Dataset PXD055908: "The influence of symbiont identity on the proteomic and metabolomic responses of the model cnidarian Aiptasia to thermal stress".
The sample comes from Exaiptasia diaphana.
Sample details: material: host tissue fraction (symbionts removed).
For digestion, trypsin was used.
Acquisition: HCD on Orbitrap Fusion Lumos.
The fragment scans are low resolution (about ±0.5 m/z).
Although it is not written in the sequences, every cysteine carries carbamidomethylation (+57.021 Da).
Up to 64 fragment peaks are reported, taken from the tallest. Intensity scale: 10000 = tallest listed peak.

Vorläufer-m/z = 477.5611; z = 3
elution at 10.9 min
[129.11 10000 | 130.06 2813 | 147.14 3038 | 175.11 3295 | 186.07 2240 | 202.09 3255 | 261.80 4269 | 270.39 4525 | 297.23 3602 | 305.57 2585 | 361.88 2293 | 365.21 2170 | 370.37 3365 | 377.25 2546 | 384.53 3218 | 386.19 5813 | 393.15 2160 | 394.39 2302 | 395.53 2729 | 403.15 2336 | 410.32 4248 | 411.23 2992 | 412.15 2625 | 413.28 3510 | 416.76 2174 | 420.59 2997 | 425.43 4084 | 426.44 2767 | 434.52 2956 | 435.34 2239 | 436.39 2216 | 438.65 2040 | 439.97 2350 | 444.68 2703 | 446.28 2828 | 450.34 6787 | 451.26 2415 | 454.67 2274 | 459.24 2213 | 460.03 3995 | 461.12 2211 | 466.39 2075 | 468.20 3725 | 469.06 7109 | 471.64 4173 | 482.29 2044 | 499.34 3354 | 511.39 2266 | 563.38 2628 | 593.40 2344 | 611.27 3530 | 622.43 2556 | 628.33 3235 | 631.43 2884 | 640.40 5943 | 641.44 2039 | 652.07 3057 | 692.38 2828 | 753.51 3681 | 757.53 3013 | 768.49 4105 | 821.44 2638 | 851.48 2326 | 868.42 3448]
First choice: KGSHEAEEIQM(+15.99)R, almost certain
Precursor error: -0.4 ppm | Bonds covered: 9 of 11 | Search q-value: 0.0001 | From protein: Trifunctional enzyme subunit alpha, mitochondrial (A0A913Y906) | Position in protein: 667-678 | Measured neutral mass: 1429.661 Da | Order not shown by the fragments: S3-H4, Q10-M11
Assigned peaks:
175.11	y1
186.07	b2
270.39	b5++
305.57	b6++
370.37	b7++
393.15	b4-NH3
410.32	b4
450.34	y3
451.26	y3 isotope
471.64	prec-H2O+++
482.29	b9-H2O++
511.39	y8++ or a5
563.38	y4
652.07	y11++
692.38	y5
821.44	y6
868.42	b8